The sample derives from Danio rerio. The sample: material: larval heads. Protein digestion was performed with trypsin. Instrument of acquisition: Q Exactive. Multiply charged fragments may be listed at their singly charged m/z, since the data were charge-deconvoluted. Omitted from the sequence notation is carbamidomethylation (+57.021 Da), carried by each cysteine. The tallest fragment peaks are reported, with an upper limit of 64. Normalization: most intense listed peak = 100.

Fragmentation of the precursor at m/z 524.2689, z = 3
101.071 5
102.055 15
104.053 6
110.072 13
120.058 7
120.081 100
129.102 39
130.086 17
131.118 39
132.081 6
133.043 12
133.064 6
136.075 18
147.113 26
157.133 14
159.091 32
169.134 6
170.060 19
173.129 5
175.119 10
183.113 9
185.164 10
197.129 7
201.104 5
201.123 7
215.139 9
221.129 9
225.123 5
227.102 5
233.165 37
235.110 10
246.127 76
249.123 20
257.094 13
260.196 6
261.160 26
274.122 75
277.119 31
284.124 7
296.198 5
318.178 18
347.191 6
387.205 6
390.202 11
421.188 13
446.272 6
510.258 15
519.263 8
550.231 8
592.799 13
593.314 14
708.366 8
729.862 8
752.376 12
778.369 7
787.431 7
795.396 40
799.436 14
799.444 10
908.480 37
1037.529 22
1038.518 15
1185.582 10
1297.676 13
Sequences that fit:
  ICLFELSDFKGNK [0.99]
Modifications: only the fixed ones
Theoretical neutral mass: 1569.7861 Da
Precursor mass error: -0.8 ppm
Intensity explained: 66%
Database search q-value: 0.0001
Protein match: Beta-crystallin B1 (crybb1, Q6DGZ8)
Protein positions: 133-145
Organism: Danio rerio
Neutral mass: 1569.785 Da
Matched peaks: imm F 120.081 | a2 246.127 | b2 274.122 | y7 795.396 | y1-H2O 129.102 | LF-CO internal 233.165 | y8 908.480 | FE internal 277.119 | LF internal 261.160 | y1 147.113 | y9 1037.529 | FE-CO internal 249.123 | y3 318.178 | y1-NH3 130.086 | imm E 102.055 | y9-H2O++ 510.258 | y10++ 592.799 | CLF internal 421.188 | y11 1297.676 | imm C(cam) 133.043 | LFE internal 390.202 | LS-H2O internal 183.113 | y9++ 519.263 | y6 708.366 | CLFE internal 550.231 | y7-NH3 778.369 | LS internal 201.123 | b3 387.205 | y4 446.272 | LS-CO internal 173.129